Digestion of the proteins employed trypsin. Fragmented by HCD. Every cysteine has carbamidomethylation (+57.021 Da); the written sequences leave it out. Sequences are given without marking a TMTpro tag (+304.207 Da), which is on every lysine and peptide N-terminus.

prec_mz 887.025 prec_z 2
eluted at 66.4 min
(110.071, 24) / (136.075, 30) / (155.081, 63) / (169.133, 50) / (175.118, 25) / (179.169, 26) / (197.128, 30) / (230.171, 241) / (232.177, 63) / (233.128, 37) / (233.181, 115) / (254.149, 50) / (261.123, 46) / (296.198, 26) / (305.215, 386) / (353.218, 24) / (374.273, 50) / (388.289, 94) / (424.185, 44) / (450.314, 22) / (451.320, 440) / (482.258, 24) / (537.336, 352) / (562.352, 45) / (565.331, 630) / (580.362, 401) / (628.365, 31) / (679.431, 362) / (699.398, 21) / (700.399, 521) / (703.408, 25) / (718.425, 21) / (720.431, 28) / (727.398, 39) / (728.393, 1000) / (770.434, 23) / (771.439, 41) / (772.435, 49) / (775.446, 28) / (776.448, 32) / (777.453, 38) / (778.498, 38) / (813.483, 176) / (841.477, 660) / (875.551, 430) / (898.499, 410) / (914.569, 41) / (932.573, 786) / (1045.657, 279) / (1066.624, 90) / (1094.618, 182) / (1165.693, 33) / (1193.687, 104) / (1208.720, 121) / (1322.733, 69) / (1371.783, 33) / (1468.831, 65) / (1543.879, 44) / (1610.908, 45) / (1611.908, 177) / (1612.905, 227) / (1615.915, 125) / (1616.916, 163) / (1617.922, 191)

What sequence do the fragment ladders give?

The precursor ion at m/z 887.025 carries charge 2+, so its neutral mass is 1772.035 Da.

y ions, from the C-terminus, starting at water plus a proton (19.018):
y1 451.320: +432.302 = K(+304.21)
y2 580.362: +129.042 = E
y3 679.431: +99.069 = V
y4 778.498: +99.067 = V
y5 875.551: +97.053 = P
y6 932.573: +57.022 = G
y7 1045.657: +113.084 = L/I
y8 1208.720: +163.063 = Y
y9 1371.783: +163.063 = Y
The last y ion falls 401.26 short of MH+, which corresponds to P with the terminal +304.21

b ladder as read from the N-terminus, with a proton (1.007) as the base:
b2 565.331: +564.324 = perhaps L/I + M(+15.99), or P + Y, after taking off the terminal +304.21 (order unknown)
b3 728.393: +163.062 = Y
b4 841.477: +113.084 = L/I
b5 898.499: +57.022 = G
b7 1094.618: +196.119 = perhaps P + V (order unknown)
b8 1193.687: +99.069 = V
b9 1322.733: +129.046 = E
Taking water and the last b ion from MH+ leaves 432.30 = K(+304.21)

The sequence assigned to this spectrum is PYYLGPVVEK, and its computed mass is 1772.037 Da. The steps do not tell L from I, so the letters chosen there are not shown by the ladders.

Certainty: 99%
Matched peaks: 451.32: y1+, 580.36: y2+, 679.43: y3+, 778.50: y4+, 875.55: y5+, 932.57: y6+, 1045.66: y7+, 1208.72: y8+, 1371.78: y9+, 565.33: b2+, 728.39: b3+, 841.48: b4+, 898.50: b5+, 1094.62: b7+, 1193.69: b8+, 1322.73: b9+, 562.35: y2-H2O+, 914.57: y6-H2O+, 374.27: a1+, 537.34: a2+, 700.40: a3+, 813.48: a4+, 1066.62: a7+, 1165.69: a8+, 155.08: internal-GP, 169.13: internal-PV-CO, 197.13: internal-PV, 254.15: internal-GPV, 296.20: internal-PVV, 353.22: internal-GPVV, 136.08: imm Y, 305.22: whole tag